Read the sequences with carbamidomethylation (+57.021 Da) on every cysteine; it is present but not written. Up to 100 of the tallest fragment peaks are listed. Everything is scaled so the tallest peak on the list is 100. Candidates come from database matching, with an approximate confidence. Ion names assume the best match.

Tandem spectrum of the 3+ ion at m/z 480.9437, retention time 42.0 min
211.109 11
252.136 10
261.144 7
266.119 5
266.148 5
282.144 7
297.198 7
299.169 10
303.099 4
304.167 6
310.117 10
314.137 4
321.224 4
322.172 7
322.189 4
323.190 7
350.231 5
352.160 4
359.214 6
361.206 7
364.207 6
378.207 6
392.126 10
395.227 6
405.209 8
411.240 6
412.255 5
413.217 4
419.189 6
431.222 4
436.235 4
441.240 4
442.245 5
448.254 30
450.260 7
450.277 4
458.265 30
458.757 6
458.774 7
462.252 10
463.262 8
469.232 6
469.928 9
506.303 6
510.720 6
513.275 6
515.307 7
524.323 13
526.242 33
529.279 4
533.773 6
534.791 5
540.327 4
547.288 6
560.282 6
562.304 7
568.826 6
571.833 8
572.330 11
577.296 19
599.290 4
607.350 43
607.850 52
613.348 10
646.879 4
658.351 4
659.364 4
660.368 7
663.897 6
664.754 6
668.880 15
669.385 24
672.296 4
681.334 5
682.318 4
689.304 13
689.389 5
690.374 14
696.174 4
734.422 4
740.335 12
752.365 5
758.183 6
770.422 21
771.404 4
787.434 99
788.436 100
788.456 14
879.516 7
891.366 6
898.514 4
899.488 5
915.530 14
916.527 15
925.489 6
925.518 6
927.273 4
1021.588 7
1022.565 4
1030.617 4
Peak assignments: 448.254 y4; 577.296 y5 +E; 690.374 y6 +L; 787.434 y7 +P; 915.530 y8 +K; 458.265 y8(2+); 571.833 y10(2+) +NI; 607.350 y11(2+) +A; 663.897 y12(2+) +L; 299.169 b3 +NLA; 413.217 b4 +N; 431.222 y4-NH3; 506.303 y9-NH3(2+); 211.109 b2-NH3; 282.144 b3-NH3; 734.422 b7-NH3; 412.255 int LANI; 441.240 int PLET; 572.330 y10(2+) iso1; 607.850 y11(2+) iso1; 788.436 y7 iso1; 916.527 y8 iso1
Peptide candidates:
  NLANIKPLETTAR (confidence 99%)
Modified residues: none; Calculated mass: 1439.8096 Da; Precursor mass error: -0.2 ppm; Residues whose order the peaks leave open: T10-R13

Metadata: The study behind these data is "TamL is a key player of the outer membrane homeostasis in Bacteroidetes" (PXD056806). The sample was obtained from Flavobacterium johnsoniae. Sample details: medium: CYE medium. Digestion: trypsin. The experiment used timsTOF Pro as its mass spectrometer.